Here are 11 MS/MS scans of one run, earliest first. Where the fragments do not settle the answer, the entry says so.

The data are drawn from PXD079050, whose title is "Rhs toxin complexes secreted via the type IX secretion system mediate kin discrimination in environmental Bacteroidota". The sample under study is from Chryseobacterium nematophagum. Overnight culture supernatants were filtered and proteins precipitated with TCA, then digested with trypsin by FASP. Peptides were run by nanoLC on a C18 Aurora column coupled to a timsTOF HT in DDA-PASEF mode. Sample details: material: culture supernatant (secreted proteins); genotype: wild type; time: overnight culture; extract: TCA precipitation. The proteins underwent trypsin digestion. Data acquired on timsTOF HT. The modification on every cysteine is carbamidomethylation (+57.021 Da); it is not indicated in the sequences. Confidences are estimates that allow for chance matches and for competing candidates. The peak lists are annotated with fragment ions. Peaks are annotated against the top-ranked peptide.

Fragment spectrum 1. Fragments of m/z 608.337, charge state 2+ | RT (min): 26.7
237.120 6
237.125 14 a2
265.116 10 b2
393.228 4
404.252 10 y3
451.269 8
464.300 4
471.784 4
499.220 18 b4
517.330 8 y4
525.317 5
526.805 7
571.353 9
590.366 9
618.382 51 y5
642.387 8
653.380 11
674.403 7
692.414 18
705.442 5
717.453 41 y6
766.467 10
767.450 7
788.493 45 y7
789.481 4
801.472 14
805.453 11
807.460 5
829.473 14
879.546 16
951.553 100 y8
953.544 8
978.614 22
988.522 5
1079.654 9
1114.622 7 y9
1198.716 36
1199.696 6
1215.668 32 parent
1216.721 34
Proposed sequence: TYYAVTLKQ[Deamidated]K
Conf.: 90%
Modified residues: deamidation on Q9 | Elemental formula: C57H90N12O17

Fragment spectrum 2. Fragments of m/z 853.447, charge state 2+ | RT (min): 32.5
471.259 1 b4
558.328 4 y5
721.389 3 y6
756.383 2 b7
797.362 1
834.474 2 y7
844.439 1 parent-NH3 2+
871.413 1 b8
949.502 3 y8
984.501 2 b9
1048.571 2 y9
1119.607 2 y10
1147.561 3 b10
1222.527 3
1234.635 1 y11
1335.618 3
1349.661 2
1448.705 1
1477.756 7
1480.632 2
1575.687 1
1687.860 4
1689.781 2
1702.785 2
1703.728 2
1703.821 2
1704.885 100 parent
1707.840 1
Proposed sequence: N[Deamidated]LKNDAVDIYPSQVK selected as M+1
Conf.: 90%
Modified residues: deamidation on N1 | Elemental formula: C75H121N19O26

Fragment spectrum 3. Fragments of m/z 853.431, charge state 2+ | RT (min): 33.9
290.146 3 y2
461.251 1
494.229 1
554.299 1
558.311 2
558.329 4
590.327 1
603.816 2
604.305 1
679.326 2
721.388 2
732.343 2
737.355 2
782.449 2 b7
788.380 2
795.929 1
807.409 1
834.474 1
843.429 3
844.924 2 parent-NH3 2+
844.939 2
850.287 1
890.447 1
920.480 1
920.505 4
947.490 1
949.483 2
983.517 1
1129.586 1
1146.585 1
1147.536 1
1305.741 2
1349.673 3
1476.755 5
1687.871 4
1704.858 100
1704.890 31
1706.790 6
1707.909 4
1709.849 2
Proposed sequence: VIIQGRN[Deamidated]GSFDIDDR
Conf.: 30%
Also possible: VIIQ[Deamidated]GRNGSFDIDDR - 15%

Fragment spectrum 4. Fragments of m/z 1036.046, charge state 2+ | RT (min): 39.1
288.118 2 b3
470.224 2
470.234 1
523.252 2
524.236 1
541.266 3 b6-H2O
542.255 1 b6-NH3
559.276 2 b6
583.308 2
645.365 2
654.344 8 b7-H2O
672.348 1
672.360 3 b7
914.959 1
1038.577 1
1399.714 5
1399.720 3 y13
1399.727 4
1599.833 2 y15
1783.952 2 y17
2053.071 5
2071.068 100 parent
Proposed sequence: TGQ[Deamidated]LASIPIGDN[Deamidated]GRNSIEVK
Conf.: 40%
Also possible: TGQ[Deamidated]LASIPIGDNGRN[Deamidated]SIEVK - 15%

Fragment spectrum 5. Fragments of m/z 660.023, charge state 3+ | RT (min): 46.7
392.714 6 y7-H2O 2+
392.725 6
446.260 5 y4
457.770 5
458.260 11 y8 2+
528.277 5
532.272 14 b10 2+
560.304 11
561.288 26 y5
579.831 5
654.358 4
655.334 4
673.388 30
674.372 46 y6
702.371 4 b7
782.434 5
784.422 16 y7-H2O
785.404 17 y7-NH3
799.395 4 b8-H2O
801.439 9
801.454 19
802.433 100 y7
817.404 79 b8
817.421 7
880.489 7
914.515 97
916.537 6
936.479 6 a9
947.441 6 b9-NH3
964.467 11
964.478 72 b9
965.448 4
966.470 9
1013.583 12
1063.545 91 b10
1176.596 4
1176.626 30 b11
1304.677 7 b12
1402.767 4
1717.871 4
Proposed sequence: KAVNTSTDFVIQLDN[Deamidated]AIK
Conf.: 85%
Modified residues: deamidation on N15 | Elemental formula: C87H144N22O30

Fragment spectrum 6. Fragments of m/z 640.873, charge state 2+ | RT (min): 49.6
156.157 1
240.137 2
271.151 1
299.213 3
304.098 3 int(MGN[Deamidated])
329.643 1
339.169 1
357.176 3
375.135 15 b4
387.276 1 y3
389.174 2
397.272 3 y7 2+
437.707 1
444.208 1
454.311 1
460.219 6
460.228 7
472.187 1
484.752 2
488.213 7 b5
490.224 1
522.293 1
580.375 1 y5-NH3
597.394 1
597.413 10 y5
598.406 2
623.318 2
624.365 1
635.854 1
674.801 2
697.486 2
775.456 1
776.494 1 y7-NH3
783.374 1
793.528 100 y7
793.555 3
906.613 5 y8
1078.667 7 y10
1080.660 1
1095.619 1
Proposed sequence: AMGN[Deamidated]IPVPIIVR
Conf.: 85%
Modified residues: deamidation on N4 | Elemental formula: C58H101N15O15S

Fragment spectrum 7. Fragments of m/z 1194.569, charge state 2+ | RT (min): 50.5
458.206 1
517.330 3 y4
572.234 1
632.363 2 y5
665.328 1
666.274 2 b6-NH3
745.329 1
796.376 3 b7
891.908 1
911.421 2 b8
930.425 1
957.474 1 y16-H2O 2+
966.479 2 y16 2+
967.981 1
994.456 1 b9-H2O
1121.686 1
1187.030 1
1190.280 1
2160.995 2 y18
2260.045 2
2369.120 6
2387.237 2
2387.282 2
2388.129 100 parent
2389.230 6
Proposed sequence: NIN[Deamidated]NPEIDTYMSSYIDELKK
Conf.: 55%
Also possible: NINN[Deamidated]PEIDTYMSSYIDELKK - 20%; N[Deamidated]INNPEIDTYMSSYIDELKK - 10%

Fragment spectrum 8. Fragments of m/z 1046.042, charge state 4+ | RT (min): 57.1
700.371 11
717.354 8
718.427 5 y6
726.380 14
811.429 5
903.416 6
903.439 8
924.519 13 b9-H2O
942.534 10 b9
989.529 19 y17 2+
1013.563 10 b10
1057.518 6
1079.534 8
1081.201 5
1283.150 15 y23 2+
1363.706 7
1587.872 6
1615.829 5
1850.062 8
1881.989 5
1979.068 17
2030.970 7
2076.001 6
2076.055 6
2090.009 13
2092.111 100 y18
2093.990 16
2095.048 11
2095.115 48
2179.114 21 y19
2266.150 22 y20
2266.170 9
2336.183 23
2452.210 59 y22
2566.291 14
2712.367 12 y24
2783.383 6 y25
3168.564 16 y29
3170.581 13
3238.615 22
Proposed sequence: ISNSILNTVAPNSSAFIDASSNPEYN[Deamidated]LSRN[Deamidated]VGKGLLYPR
Conf.: 70%

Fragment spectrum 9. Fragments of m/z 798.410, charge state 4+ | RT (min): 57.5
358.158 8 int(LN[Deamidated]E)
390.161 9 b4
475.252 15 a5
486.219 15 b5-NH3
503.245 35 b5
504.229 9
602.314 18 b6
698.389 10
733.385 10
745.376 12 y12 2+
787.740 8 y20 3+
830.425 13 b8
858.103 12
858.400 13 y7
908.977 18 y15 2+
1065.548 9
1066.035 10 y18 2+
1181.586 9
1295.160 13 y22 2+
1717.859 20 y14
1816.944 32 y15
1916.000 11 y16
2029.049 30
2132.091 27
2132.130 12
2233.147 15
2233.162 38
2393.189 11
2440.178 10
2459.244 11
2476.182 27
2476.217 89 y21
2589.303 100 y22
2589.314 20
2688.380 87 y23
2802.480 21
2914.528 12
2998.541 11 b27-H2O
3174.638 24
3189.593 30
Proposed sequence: SSSQIVLN[Deamidated]ETTNVVEVFIDKKPMPCPTR
Conf.: 55%
Also possible: SSSQIVLNETTN[Deamidated]VVEVFIDKKPMPCPTR - 35%

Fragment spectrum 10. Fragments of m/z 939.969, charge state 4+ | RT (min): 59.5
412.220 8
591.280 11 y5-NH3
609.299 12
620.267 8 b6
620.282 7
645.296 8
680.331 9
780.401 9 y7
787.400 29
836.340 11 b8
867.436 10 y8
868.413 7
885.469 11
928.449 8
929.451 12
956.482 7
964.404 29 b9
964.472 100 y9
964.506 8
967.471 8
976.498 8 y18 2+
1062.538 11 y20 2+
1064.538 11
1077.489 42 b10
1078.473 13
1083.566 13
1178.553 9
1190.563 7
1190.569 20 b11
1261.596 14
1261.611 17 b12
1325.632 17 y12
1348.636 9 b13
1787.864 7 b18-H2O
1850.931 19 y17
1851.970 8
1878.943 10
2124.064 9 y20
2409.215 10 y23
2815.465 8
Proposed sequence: NGTFEASEQILASPTSTATPVTN[Deamidated]LFDVPSTAYNGVR
Conf.: 60%
Also possible: NGTFEASEQILASPTSTATPVTNLFDVPSTAYN[Deamidated]GVR - 20%

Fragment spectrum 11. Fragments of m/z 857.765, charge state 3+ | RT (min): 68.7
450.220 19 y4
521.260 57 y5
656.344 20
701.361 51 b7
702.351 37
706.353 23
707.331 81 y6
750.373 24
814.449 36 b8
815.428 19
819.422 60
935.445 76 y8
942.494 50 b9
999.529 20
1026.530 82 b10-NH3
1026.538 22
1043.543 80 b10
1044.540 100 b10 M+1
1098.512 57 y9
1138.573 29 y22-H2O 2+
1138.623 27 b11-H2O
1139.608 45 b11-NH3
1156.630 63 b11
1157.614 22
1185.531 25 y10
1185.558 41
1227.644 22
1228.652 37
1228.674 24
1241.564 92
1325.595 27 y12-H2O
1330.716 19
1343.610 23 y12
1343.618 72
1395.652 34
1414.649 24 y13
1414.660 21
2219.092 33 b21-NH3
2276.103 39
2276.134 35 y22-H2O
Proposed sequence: YLGPNGVLQTLATGSYDIWAN[Deamidated]TSK selected as M+1
Conf.: 55%
Also possible: YLGPN[Deamidated]GVLQTLATGSYDIWAN[Deamidated]TSK - 20%; YLGPNGVLQ[Deamidated]TLATGSYDIWAN[Deamidated]TSK - 10%